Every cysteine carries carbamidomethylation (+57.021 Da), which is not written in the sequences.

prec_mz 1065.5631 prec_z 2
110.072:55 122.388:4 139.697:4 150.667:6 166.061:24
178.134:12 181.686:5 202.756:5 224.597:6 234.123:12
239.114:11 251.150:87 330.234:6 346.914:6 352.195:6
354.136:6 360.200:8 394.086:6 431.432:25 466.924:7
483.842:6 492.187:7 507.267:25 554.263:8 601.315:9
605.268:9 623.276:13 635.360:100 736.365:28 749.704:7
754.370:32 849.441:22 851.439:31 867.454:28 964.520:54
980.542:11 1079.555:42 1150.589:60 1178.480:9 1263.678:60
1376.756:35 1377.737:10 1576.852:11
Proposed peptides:
1. IHTDSSLLLADITDKFGQR (99%)
Modifications: none
Formula: C93H152N26O31
Calculated monoisotopic mass: 2129.1117 Da
Source protein: Guanine deaminase (GDA, Q9Y2T3)
Measured neutral mass: 2129.112 Da
Order taken from the database: I1-H2, D4-S5, S6-L7, T13-D14, G17-R19
Annotation:
Imm-H 110.07
internal-HT 239.11
b2 251.15
b3 352.20
y3 360.20
y4 507.27
b5 554.26
b6-H2O 623.28
y5 635.36
b7-H2O 736.37
b7 754.37
b8-H2O 849.44
y7 851.44
b8 867.45
y8 964.52
b9 980.54
y9 1079.56
y10 1150.59
y11 1263.68
y12 1376.76
y14 1576.85

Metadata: The biological material was derived from Homo sapiens. Fragmentation type: HCD.